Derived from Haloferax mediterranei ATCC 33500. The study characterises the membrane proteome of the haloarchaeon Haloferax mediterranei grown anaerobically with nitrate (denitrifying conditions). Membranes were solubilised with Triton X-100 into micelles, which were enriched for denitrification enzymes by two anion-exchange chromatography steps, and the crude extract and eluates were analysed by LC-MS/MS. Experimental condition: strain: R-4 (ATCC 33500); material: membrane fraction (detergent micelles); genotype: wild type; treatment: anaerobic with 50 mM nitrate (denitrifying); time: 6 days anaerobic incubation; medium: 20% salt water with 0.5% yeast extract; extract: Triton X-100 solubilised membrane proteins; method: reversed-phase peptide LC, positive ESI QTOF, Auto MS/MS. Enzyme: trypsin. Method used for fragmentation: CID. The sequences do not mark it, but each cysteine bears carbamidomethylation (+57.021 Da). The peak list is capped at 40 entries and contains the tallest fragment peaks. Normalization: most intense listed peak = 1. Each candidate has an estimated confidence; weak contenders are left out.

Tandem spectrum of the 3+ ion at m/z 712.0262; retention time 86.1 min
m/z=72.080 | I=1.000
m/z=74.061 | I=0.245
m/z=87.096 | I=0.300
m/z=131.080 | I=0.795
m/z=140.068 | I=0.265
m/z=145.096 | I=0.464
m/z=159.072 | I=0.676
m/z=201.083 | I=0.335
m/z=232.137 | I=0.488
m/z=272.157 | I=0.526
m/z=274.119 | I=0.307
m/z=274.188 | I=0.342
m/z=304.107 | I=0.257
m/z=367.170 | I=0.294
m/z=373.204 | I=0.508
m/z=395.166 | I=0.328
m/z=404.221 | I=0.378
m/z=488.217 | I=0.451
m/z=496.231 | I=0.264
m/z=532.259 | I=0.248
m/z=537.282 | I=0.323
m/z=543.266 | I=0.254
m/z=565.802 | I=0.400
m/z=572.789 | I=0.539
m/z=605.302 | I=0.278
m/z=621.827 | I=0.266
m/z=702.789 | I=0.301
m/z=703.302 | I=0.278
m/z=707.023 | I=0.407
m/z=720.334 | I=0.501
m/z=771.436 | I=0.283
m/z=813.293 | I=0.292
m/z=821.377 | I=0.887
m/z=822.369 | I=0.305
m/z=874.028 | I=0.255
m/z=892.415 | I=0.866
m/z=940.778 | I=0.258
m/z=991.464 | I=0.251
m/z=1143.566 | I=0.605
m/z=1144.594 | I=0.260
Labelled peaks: immonium V 72.080 | immonium T 74.061 | a2 131.080 | y2 232.137 | b3 272.157 | b4 373.204 | y4 404.221 | y6 605.302 | y7-NH3 703.302 | y7 720.334 | b8 771.436 | y8 821.377 | y9 892.415 | y10 991.464
First choice: SALTDLGLTAEAVATDSNATGR
Conf.: probable
Alternative assignments: none
Matched intensity: 45% | Backbone bonds with an ion: 10 of 21 | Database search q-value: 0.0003 | Neutral mass: 2133.057 Da | Stretches of unproven order: S1-L3, D5-L8, T9-A12, S17-N18, A19-T20, G21-R22